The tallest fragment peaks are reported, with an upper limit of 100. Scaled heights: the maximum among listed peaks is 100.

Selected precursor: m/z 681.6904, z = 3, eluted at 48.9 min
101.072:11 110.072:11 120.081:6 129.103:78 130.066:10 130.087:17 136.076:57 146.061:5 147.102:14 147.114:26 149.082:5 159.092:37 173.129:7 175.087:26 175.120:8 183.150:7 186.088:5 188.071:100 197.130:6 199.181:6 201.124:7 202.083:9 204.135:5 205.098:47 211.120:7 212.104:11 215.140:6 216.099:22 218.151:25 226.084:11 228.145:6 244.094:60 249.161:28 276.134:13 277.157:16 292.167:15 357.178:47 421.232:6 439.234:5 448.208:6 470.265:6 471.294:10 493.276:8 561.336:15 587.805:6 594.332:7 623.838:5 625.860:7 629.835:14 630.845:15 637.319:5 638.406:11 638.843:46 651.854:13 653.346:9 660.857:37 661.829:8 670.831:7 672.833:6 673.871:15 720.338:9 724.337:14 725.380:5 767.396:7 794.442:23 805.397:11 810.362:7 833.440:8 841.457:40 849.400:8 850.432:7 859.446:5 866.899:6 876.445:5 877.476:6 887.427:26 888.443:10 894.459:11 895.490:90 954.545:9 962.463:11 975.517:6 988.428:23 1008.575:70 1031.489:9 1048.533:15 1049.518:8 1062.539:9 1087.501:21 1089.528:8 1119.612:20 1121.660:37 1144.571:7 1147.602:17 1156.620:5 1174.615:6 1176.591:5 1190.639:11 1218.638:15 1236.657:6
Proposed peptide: QQSITVIPNSGLSEEEIAK
Estimated confidence: good, 90%
Close rivals: n/a
PTMs: none; Molecular formula: C87H147N23O33; Theoretical neutral mass: 2042.0532 Da; Error: -1.9 ppm; Bond coverage: 7 of 18; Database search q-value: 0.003; Taxon: Saccharomyces cerevisiae; Residues the ladder does not order: Q1-I7, G11-L12, S13-I17
Fragment annotation: y1-H2O 129.103; y16-H2O^2+ 841.457; y1 147.114; y2 218.151; y1-NH3 130.087; y7 805.397; a1 101.072; y10 1062.539; y2-NH3 201.124; y9 975.517; b4-H2O 439.234; y11 1176.591; y12^2+ 637.319

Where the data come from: The analysed material came from Saccharomyces cerevisiae. Protein cleavage by trypsin. Spectra were acquired by HCD fragmentation.